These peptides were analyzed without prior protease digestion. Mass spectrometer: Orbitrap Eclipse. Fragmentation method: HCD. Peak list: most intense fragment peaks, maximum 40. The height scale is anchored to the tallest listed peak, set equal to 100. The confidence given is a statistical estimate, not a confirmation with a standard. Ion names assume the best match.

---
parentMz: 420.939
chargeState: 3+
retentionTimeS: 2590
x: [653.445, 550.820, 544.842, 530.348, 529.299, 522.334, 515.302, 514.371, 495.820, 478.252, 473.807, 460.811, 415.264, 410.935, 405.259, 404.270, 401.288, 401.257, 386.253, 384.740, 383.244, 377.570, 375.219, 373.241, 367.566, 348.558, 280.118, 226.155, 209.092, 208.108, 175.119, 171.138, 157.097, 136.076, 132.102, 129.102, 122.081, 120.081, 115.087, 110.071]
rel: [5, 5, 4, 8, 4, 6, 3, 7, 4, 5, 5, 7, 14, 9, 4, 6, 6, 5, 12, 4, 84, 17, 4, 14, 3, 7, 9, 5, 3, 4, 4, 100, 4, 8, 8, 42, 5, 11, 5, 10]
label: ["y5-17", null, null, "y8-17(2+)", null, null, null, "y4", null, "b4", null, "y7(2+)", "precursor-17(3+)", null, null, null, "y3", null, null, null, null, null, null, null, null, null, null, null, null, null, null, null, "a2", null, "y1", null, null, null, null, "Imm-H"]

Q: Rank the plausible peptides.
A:
* SPRHLRLLRL (confidence 0.99)

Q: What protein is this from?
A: Neural proliferation differentiation and control protein 1 (NPDC1, Q9NQX5), residues 9 to 18.

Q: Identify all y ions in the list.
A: y1, y3, y4 and y7.

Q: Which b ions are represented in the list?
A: b4.

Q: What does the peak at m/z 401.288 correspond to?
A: m/z 401.288 is y3: the last 3 residues (LRL), charge 1+.